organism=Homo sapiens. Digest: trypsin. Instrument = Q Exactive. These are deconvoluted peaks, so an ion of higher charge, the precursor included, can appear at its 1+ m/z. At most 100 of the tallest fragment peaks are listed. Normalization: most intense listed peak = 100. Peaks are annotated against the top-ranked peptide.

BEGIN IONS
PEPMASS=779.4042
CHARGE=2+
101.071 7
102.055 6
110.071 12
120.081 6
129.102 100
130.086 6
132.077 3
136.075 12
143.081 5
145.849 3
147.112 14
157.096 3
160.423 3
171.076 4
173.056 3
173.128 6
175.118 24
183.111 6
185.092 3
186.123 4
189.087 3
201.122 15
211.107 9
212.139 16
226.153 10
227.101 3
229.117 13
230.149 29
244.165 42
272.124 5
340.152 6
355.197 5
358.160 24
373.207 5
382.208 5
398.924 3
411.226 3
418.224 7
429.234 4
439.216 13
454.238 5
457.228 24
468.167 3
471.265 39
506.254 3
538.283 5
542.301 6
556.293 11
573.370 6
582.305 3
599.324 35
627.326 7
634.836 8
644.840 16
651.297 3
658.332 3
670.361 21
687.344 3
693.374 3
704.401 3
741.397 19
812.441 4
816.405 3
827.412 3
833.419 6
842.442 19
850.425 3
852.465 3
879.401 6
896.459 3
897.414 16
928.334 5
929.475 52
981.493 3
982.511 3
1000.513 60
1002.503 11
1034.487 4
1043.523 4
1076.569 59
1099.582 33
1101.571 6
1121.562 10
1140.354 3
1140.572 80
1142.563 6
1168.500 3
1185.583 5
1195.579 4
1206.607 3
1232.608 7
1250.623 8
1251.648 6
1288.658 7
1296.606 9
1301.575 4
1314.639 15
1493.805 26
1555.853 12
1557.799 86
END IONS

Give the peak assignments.
129.102 y1-18
1557.799 precursor
1140.572 y9
1076.569 y9-64
244.165 y2
1314.639 b11
147.112 y1
226.153 y2-18
634.836 y10(2+)
418.224 b4
120.081 Imm-F
102.055 Imm-E
1251.648 y10-17
130.086 y1-17
272.124 b3-18
355.197 y3-18
373.207 y3
171.076 b2-18
1043.523 y8
189.087 b2

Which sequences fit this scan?
STTKPM[Oxidation]FTFKEPK
Match confidence: 99%
Next best: none

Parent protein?
Synaptopodin-2 (SYNPO2, Q9UMS6), residues 691 to 703.